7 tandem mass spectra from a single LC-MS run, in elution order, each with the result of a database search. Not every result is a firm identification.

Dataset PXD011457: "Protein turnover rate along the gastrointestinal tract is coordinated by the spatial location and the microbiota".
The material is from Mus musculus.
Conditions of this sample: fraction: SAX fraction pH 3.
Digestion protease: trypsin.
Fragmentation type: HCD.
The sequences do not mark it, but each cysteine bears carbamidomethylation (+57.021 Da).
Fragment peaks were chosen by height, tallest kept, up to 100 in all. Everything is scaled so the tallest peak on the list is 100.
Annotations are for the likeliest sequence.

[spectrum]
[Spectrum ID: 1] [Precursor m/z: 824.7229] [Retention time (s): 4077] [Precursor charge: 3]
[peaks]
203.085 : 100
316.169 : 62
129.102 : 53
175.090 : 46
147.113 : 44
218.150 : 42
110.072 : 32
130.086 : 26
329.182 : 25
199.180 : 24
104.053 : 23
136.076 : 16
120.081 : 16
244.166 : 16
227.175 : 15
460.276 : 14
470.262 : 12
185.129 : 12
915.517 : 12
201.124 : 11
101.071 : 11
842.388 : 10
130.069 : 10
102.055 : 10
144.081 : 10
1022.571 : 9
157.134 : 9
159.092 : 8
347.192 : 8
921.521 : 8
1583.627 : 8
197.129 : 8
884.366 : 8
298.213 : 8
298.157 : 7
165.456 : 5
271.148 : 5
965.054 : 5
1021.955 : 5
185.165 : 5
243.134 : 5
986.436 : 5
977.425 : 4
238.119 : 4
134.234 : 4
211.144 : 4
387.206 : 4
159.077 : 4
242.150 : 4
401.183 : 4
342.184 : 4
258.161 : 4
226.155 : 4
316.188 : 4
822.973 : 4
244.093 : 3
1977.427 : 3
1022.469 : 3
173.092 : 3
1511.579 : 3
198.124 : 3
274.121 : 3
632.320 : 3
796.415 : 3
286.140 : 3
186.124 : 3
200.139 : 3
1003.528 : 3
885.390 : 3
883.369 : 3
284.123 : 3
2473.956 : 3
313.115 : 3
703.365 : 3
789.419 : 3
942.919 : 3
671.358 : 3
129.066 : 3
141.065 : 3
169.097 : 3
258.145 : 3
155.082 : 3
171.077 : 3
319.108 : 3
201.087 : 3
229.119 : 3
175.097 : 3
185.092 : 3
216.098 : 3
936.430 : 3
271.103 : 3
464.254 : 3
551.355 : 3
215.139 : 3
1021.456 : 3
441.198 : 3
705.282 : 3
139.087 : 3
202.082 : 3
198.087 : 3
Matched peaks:
147.113 y1
218.150 y2
347.192 y3
460.276 y4
632.320 y6
703.365 y7
885.390 y15²⁺
942.919 y16²⁺
986.436 y17²⁺
1021.955 y18²⁺
203.085 b2
316.169 b3
129.102 y1-H2O
130.086 y1-NH3
200.139 y2-H2O
201.124 y2-NH3
329.182 y3-H2O
977.425 y17-H2O²⁺
298.157 b3-H2O
175.090 a2
101.071 int. AG-CO
129.066 int. AG
141.065 int. AS-H2O
157.134 int. AL-CO
159.077 int. AS
173.092 int. EA-CO
185.129 int. AL
199.180 int. LL-CO
201.087 int. EA
215.139 int. IE-CO
216.098 int. NE-CO
227.175 int. LL
229.119 int. DI
243.134 int. IE
244.093 int. NE
286.140 int. GDI
298.213 int. ALL
102.055 immonium E
104.053 immonium M
120.081 immonium F
Potential peptides:
1. MALLASN[Deamidated]SCFIRCNEAGDIEAK at M+1 | low
2. MALLASNSCFIRCN[Deamidated]EAGDIEAK at M+1 | very low
Source protein: Protein FRG1 (Frg1, P97376)

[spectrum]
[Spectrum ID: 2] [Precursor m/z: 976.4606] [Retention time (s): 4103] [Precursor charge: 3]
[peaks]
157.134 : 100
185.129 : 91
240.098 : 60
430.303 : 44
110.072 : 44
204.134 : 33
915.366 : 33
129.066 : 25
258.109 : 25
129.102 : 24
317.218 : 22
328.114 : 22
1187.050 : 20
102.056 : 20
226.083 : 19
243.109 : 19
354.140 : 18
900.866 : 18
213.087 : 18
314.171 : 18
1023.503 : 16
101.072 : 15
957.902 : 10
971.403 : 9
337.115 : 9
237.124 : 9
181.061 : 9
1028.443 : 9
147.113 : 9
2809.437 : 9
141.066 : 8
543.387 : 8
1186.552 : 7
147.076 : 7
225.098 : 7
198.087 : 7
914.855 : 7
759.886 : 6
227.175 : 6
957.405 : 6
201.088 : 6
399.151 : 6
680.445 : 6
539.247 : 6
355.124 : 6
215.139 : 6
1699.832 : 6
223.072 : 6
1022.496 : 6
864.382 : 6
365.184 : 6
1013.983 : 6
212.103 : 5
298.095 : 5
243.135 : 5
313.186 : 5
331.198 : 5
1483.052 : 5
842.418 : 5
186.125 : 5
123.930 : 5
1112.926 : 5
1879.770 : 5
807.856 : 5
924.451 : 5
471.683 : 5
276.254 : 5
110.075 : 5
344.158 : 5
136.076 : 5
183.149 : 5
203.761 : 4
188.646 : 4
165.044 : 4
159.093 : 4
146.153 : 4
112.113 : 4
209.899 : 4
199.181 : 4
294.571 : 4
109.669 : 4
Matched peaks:
147.113 y1
204.134 y2
317.218 y3
430.303 y4
543.387 y5
680.445 y6
759.886 y12²⁺
1022.496 y16²⁺
185.129 b2
314.171 b3
129.102 y1-H2O
186.125 y2-H2O
1013.983 y16-NH3²⁺
539.247 b5-NH3
157.134 a2
328.114 int. PDD
399.151 int. PDDA
101.072 immonium Q
102.056 immonium E
110.072 immonium H
136.076 immonium Y
Potential peptides:
1. ALEQNPDDAQYYCQRAYCHILLGK at M+1 | high
Explained intensity: 47%; Bonds covered: 10 of 23; Source protein: Protein SGT1 homolog (Sugt1, Q9CX34)

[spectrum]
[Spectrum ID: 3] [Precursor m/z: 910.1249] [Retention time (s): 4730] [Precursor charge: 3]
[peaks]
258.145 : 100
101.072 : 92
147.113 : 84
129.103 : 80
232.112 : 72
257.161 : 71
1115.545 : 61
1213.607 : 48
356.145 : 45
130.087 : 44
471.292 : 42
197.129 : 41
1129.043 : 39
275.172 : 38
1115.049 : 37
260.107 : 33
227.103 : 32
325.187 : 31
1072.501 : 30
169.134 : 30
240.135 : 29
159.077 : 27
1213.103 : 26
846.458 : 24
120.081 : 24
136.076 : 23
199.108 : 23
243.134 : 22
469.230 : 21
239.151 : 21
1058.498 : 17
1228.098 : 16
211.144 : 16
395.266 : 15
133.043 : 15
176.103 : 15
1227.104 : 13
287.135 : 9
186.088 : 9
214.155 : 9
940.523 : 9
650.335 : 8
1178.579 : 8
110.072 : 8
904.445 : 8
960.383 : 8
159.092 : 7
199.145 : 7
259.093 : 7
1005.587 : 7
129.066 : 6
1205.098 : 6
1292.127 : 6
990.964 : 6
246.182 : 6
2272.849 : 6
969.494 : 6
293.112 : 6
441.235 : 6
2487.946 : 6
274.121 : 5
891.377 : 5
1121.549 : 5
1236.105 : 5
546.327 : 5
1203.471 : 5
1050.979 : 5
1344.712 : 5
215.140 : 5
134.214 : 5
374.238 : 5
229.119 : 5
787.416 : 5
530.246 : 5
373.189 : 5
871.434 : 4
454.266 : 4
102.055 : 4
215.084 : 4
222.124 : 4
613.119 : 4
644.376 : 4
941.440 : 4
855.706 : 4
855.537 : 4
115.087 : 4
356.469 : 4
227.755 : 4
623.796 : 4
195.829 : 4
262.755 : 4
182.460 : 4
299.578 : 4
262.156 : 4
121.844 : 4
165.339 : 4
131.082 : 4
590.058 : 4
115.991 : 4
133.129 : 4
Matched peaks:
147.113 y1
275.172 y2
374.238 y3
471.292 y4
260.107 b2
373.189 b3
891.377 b7
990.964 b17²⁺
1072.501 b18²⁺
1129.043 b19²⁺
1227.104 b21²⁺
129.103 y1-H2O
130.087 y1-NH3
257.161 y2-H2O
258.145 y2-NH3
454.266 y4-NH3
133.043 a1
232.112 a2
325.187 int. PVQ
101.072 immonium Q
102.055 immonium E
120.081 immonium F
136.076 immonium Y
Potential peptides:
1. CVLDSCRSLEAEGFRVTYLPVQK at M+1 | high
Explained intensity: 49%; Bonds covered: 9 of 22; Source protein: Cysteine desulfurase (Nfs1, Q9Z1J3)

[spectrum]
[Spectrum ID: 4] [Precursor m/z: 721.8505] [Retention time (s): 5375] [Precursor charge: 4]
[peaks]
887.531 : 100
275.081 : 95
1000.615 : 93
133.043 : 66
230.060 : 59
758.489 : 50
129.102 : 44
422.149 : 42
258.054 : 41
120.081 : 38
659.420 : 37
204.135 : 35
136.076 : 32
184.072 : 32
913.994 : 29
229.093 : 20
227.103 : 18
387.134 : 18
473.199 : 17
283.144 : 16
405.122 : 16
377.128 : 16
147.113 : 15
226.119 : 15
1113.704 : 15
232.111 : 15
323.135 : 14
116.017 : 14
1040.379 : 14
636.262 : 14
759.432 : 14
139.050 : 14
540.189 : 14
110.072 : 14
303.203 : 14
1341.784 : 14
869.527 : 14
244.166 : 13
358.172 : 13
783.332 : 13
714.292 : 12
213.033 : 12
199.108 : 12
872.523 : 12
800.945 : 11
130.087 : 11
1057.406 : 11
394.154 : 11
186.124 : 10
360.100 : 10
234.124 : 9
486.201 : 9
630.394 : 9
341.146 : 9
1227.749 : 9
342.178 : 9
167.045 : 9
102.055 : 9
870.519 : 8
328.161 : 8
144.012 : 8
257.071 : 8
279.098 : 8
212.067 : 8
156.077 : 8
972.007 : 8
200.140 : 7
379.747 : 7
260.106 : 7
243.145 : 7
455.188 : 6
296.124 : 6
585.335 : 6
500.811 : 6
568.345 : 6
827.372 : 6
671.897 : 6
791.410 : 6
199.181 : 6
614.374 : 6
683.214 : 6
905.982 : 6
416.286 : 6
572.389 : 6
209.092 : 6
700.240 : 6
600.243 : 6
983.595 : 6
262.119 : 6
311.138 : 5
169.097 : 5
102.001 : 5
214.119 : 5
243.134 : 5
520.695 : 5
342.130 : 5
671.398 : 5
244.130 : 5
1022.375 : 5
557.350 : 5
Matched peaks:
147.113 y1
204.135 y2
303.203 y3
416.286 y4
572.389 y5
659.420 y6
758.489 y7
379.747 y7²⁺
887.531 y8
1000.615 y9
500.811 y9²⁺
1113.704 y10
557.350 y10²⁺
1227.749 y11
614.374 y11²⁺
1341.784 y12
671.398 y12²⁺
800.945 y14²⁺
913.994 y16²⁺
275.081 b2
422.149 b3
700.240 b5
1057.406 b8
129.102 y1-H2O
130.087 y1-NH3
186.124 y2-H2O
869.527 y8-H2O
983.595 y9-NH3
257.071 b2-H2O
258.054 b2-NH3
405.122 b3-NH3
683.214 b5-NH3
1040.379 b8-NH3
520.695 b8-NH3²⁺
133.043 a1
394.154 a3
199.108 int. PE-CO
209.092 int. PE-H2O
214.119 int. VN
227.103 int. PE
229.093 int. NN
232.111 int. CV-CO
234.124 int. NF-CO
243.134 int. LE
243.145 int. NK
244.130 int. KD
260.106 int. CV
262.119 int. NF
279.098 int. YD
283.144 int. FY-CO
311.138 int. FY
328.161 int. VNN
342.130 int. DPE
342.178 int. NNL
358.172 int. DNK
387.134 int. PEC
473.199 int. DNKD
486.201 int. PECV
600.243 int. PECVN
714.292 int. PECVNN
102.055 immonium E
120.081 immonium F
136.076 immonium Y
671.897 y12²⁺ isotope
Potential peptides:
1. CNFYDNKDPECVNNLLEVSRIVGK at M+1 | very high
Explained intensity: 74%; Bonds covered: 17 of 23; Source protein: Lysosomal protective protein (Ctsa, P16675)

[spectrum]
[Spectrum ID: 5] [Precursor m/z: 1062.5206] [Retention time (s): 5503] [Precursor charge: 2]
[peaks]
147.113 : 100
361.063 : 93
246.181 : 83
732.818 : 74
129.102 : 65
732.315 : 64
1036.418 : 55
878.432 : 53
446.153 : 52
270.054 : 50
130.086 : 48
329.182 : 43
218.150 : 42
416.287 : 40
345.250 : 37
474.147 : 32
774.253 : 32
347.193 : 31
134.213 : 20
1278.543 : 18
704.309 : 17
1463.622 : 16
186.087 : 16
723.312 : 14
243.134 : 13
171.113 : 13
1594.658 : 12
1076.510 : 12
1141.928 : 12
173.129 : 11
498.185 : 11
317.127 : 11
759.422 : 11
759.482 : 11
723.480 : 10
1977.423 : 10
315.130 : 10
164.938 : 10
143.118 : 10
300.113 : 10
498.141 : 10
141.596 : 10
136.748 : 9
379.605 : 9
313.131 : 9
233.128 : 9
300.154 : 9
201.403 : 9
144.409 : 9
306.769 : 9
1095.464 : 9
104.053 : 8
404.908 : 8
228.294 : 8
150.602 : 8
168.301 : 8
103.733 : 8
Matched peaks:
147.113 y1
246.181 y2
345.250 y3
416.287 y4
1036.418 b9
1278.543 b11
1463.622 b13
732.315 b13²⁺
1594.658 b14
129.102 y1-H2O
130.086 y1-NH3
723.312 b13-H2O²⁺
173.129 a2
315.130 int. EQG
317.127 int. QGM
104.053 immonium M
732.818 b13²⁺ isotope
Potential peptides:
1. SICREMSGDLEQGMLAVVK at M+1 | high
Explained intensity: 47%; Bonds covered: 8 of 18; Source protein: Annexin A11 (Anxa11, P97384)

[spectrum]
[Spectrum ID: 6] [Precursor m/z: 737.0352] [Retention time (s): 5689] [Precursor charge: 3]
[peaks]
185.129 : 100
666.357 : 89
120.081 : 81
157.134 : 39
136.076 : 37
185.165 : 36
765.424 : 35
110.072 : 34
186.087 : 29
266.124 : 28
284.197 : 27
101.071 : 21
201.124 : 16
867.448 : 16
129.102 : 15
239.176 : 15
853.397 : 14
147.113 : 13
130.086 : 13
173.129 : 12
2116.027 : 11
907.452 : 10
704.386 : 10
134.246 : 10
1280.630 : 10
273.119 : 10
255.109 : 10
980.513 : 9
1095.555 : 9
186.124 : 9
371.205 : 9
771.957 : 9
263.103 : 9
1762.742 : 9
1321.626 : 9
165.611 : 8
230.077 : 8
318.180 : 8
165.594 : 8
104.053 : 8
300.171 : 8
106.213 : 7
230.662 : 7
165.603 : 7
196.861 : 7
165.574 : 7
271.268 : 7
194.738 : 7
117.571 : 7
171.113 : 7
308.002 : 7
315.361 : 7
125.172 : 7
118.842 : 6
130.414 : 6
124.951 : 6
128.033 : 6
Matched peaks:
666.357 y6
765.424 y7
980.513 y9
266.124 b3
853.397 b8
201.124 y2-H2O
101.071 a2
110.072 immonium H
120.081 immonium F
136.076 immonium Y
Potential peptides:
1. AGHFPNTQLFDNTVGAYRSL at M+1 | high
Explained intensity: 38%; Bonds covered: 5 of 19; Source protein: Transmembrane protein 223 (Tmem223, Q9CQE2)

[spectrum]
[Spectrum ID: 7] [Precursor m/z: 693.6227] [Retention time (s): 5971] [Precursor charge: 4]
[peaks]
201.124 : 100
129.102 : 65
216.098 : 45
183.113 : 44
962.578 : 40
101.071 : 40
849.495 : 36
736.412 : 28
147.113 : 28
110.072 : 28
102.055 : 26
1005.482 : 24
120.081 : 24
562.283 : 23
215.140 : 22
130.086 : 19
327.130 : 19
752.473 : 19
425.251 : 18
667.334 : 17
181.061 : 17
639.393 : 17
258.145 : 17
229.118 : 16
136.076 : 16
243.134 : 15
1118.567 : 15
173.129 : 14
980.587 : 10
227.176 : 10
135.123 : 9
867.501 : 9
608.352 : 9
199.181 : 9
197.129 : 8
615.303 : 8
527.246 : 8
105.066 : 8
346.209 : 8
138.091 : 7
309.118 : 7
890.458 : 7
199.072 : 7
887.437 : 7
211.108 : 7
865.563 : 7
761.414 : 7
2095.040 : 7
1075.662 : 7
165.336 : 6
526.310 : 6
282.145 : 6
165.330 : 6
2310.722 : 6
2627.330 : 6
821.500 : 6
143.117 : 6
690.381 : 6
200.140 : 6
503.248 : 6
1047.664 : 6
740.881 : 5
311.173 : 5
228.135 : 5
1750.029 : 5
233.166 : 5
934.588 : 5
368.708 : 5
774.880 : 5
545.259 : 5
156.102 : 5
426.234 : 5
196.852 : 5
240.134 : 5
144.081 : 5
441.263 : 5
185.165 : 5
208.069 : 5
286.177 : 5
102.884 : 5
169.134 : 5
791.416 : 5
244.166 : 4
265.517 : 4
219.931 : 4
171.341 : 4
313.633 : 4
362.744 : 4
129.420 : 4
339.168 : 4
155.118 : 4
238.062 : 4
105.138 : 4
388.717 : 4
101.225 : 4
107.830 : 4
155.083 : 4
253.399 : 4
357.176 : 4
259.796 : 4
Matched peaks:
147.113 y1
138.091 y2²⁺
346.209 y3
562.283 y5
690.381 y6
761.414 y7
890.458 y8
1005.482 y9
503.248 y9²⁺
1118.567 y10
667.334 y12²⁺
774.880 y14²⁺
229.118 b2
357.176 b4
867.501 b8
980.587 b9
129.102 y1-H2O
130.086 y1-NH3
258.145 y2-NH3
545.259 y5-NH3
615.303 y11-NH3²⁺
887.437 y16-NH3²⁺
211.108 b2-H2O
282.145 b3-H2O
339.168 b4-H2O
608.352 b6-H2O
736.412 b7-H2O
368.708 b7-H2O²⁺
849.495 b8-H2O
425.251 b8-H2O²⁺
962.578 b9-H2O
1075.662 b10-H2O
102.055 a1
201.124 a2
199.181 int. LL-CO
200.140 int. AK
215.140 int. LE-CO
216.098 int. SQ
227.176 int. LL
228.135 int. VAG
243.134 int. LE
101.071 immonium Q
Potential peptides:
1. EVAGLRQLLLESQSQLDEAKSEAQK at M+1 | very high
Explained intensity: 62%; Bonds covered: 15 of 24; Source protein: Ribosome-binding protein 1 (Rrbp1, Q99PL5)